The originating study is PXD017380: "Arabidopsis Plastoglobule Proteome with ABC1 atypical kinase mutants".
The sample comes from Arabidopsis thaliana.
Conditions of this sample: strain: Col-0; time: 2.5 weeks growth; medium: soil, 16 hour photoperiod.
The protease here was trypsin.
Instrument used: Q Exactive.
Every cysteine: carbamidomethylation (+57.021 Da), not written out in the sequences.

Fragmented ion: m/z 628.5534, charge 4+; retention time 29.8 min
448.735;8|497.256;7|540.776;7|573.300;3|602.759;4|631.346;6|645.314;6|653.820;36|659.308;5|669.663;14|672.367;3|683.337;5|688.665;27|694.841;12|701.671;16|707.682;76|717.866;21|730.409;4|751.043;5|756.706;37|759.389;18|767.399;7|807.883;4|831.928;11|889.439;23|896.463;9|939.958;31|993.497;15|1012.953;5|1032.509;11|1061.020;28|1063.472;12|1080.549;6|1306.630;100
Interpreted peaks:
ion	m/z
y8++	448.735
y9++	497.256
y10++	540.776
y5	573.300
y12-NH3++	645.314
y12++	653.820
y19+++	669.663
y6	672.367
y20+++	688.665
y21+++	707.682
y13++	717.866
y22+++	756.706
y7	759.389
y14++	767.399
y15++	831.928
y16++	889.439
y8	896.463
y17++	939.958
y9	993.497
y20++	1032.509
y21++	1061.020
y10	1080.549
y12	1306.630
Interpretation: GWFGGGATDEVKPESPHSVEEAPK
Probability: 99%
Close rivals: none found
Modified residues: none; Mass error: +5.2 ppm; Bonds covered: 16 of 23; Precursor neutral mass: 2510.184 Da